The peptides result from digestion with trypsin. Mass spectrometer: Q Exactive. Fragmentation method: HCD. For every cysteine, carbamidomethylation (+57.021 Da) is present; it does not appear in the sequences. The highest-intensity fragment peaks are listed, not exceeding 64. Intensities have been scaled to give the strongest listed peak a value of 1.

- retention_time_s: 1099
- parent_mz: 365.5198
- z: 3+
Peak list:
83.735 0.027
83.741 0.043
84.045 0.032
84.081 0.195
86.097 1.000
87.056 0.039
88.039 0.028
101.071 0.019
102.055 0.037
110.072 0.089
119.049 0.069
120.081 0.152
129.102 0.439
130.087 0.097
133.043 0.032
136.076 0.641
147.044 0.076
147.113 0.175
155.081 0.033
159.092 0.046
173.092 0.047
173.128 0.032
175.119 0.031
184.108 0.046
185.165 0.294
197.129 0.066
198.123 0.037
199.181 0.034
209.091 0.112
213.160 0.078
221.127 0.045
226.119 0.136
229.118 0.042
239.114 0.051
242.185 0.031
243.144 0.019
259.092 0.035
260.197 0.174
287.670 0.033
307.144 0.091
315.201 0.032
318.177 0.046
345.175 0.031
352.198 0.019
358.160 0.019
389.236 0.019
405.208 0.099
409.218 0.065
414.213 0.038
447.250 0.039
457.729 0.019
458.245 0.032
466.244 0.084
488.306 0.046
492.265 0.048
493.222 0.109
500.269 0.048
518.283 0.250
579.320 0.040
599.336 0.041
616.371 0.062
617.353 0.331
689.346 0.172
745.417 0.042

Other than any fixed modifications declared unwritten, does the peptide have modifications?
Negative.

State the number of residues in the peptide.
Residue count: 8.

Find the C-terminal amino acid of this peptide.
Lysine, i.e. K.

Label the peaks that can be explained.
147.113	y1
307.144	y2
493.222	y3
689.346	y5
345.175	y5²⁺
409.218	y6²⁺
466.244	y7²⁺
129.102	y1-H2O
130.087	y1-NH3
457.729	y7-NH3²⁺
84.081	K-NH3 immonium
87.056	N immonium
133.043	C(cam) immonium
136.076	Y immonium
159.092	W immonium

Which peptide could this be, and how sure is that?
YNKPVWCK
Est. probability: 99%
Alternatives: none

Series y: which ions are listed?
y1, y2, y3, y5, y6 and y7.